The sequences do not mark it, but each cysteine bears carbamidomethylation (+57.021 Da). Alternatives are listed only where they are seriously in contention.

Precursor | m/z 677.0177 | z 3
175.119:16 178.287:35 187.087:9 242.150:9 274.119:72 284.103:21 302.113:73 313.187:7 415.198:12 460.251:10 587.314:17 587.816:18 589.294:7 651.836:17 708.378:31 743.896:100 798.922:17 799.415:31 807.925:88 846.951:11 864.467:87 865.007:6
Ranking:
1) DWLQAIESVIREEGVER: 99%
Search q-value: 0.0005
Taxon: Escherichia coli
Order taken from the database: D1-W2, S8-E12, G14-E16
Marked peaks:
175.12 y1
242.15 int(LQ)
274.12 a2
284.10 b2-H2O
302.11 b2
313.19 int(LQA)
415.20 b3
460.25 y4
587.31 y10 2+
587.82 y10 2+ isotope
589.29 y5
651.84 y11 2+
708.38 y12 2+
743.90 y13 2+
798.92 y14-H2O 2+
799.42 y14-NH3 2+
807.93 y14 2+
864.47 y15 2+

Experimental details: Sample: Escherichia coli. Digest: trypsin. Instrument = Orbitrap Fusion Lumos.